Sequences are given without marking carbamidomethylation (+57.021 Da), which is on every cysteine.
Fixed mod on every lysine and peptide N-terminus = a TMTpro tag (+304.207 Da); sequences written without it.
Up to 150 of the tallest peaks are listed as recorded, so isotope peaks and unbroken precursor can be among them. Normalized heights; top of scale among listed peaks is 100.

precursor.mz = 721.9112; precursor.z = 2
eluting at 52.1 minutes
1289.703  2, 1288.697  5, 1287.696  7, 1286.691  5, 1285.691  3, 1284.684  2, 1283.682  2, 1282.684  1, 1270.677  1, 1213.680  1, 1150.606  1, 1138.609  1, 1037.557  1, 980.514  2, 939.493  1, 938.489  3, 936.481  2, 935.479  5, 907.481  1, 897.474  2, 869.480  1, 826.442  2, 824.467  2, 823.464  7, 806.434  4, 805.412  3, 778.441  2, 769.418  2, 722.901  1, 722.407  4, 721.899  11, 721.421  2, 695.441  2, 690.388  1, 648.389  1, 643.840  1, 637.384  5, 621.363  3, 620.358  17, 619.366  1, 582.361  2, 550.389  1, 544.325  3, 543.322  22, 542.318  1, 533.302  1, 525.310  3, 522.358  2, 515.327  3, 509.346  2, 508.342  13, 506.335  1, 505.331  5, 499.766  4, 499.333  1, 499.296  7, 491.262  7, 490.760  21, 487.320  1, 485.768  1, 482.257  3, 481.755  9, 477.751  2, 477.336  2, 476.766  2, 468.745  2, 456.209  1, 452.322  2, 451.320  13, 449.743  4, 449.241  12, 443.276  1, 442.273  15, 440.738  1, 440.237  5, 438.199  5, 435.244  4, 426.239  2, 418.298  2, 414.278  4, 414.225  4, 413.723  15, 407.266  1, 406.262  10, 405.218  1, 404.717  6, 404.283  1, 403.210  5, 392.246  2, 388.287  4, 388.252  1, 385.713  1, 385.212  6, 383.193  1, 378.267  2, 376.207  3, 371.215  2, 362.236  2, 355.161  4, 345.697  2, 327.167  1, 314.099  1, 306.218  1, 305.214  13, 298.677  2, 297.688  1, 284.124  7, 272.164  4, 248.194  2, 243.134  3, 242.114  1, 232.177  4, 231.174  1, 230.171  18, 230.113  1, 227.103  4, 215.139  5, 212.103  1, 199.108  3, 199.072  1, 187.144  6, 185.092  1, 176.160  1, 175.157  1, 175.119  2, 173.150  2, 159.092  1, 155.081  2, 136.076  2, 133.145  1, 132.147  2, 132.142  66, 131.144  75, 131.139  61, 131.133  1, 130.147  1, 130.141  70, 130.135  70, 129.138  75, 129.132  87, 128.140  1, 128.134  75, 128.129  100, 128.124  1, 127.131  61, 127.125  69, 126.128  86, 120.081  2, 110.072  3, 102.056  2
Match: TVDWEGK [99%]
Molecular formula: C53[13C]14H105N11[15N]4O19; Calculated monoisotopic mass: 1441.8062 Da; Mass error: +1.1 ppm; Explained intensity: 74%; Bonds covered: 6 of 6; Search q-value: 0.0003; Observed mass: 1441.808 Da
Ions assigned:
451.32: y1 +K
508.34: y2 +G
637.38: y3 +E
823.46: y4 +W
938.49: y5 +D
1037.56: y6 +V
406.26: b1 +T
505.33: b2 +V
620.36: b3 +D
806.43: b4 +W
935.48: b5 +E
487.32: b2-H2O
378.27: a1
477.34: a2
778.44: a4
907.48: a5
102.06: imm(E)
159.09: imm(W)
305.21: cleaved tag
126.13: reporter
127.13: reporter
127.13: reporter
128.12: reporter
128.13: reporter
128.13: reporter
128.14: reporter
129.13: reporter
129.14: reporter
130.14: reporter
130.14: reporter
130.15: reporter
131.13: reporter
131.14: reporter
131.14: reporter
132.14: reporter
132.15: reporter
133.15: reporter
306.22: cleaved tag iso1
407.27: b1 iso1
452.32: y1 iso1
506.34: b2 iso1
509.35: y2 iso1
621.36: b3 iso1
824.47: y4 iso1
936.48: b5 iso1
939.49: y5 iso1

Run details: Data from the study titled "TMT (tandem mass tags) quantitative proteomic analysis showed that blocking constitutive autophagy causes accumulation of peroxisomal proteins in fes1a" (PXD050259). The origin of the sample is Arabidopsis thaliana. Sample conditions: material: seedlings; medium: MS solid medium. Protein digestion was performed with trypsin. The peptide ions were fragmented by HCD; the mass spectrometer was Q Exactive HF.